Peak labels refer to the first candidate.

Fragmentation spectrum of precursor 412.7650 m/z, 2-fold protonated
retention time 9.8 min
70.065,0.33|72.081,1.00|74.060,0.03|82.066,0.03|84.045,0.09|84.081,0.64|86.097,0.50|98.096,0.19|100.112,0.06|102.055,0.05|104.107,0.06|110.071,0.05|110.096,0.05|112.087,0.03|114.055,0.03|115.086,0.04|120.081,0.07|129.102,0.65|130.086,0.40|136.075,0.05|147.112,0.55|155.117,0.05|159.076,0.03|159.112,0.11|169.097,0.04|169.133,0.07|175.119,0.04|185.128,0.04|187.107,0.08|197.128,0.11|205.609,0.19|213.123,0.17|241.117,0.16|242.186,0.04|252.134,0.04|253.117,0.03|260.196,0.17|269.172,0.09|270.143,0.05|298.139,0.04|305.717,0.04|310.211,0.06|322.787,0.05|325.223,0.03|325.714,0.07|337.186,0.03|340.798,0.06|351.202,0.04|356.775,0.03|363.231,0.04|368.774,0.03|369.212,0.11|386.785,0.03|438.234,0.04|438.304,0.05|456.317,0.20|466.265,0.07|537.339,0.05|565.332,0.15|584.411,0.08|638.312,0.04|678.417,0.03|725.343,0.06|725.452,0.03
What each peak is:
ion	m/z
y1 +K	147.112
y2 +I	260.196
y4 +PV	456.317
b1 +(+26.02)-S	114.055
b4 +ALA	369.212
b5 +P	466.265
b6 +V	565.332
b7 +I	678.417
y1-H2O	129.102
y1-NH3	130.086
y2-H2O	242.186
y4-H2O	438.304
b4-H2O	351.202
a6	537.339
internal-AP	169.097
internal-PV-CO	169.133
internal-AL	185.128
internal-PV	197.128
internal-PVI	310.211
P immonium	70.065
V immonium	72.081
K-NH3 immonium	84.081
L/I immonium	86.097
Peptide candidates:
  (+26.02)-SALAPVIK, 80%
  none of these, 20%
Precursor neutral mass: 823.515 Da

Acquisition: Sampled organism(s): Mus musculus. Sample details: genotype: wild type; treatment: IgG control pull-down. Proteins were digested with trypsin. The spectra come from Q Exactive, and fragmentation was by HCD.